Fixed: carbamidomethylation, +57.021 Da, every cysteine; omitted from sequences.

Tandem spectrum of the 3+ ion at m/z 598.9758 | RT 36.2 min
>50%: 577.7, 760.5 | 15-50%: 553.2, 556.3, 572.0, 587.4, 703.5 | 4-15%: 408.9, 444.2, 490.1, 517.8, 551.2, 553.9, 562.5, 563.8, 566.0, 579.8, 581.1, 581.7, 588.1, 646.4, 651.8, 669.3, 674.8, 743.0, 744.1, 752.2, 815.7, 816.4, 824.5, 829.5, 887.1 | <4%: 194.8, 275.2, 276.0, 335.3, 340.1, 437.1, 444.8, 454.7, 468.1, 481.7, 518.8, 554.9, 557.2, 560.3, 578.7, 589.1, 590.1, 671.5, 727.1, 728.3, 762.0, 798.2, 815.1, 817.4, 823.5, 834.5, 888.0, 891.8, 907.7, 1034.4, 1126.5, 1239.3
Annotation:
y(14)^2: 760.5
y(13)^2: 703.5
y(5): 556.3
y(10)^2: 553.2
y(9)^2: 517.8
y(7): 816.4
y(15)^2: 824.5
b(15)-H2O^2 or y(15)-NH3^2: 815.7
y(12)^2: 674.8
b(10)^2: 563.8
y(8)^2: 444.2
y(11)^2: 646.4
b(9)^2: 490.1
y(6): 669.3
y(5) M+1: 557.2
y(9): 1034.4
b(2): 276.0
b(11): 1239.3
y(2): 275.2
y(7) M+1: 817.4
b(10): 1126.5
Candidate: M(ox)QNGGWAFAM(ox)IPAIKK
Posterior probability: 99%
Alternatives: n/a
Chemical formula: C81H127N21O21S2 | Mass error: +5.5 ppm | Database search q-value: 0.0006 | Organism: Trichococcus patagoniensis | Precursor neutral mass: 1793.906 Da | Residues whose order the peaks leave open: P12-I14

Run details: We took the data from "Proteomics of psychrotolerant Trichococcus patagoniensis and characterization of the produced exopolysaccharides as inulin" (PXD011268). Sample origin: Trichococcus patagoniensis. Sample details: strain: DSM 18806T; material: cells; treatment: growth at 30 °C; extract: French press lysate, in-gel tryptic digest; fraction: gel slice c. The digest was prepared with trypsin. Mass spectrometer LTQ Orbitrap, fragmentation CID. Expect fragment mass errors of up to 0.5 m/z.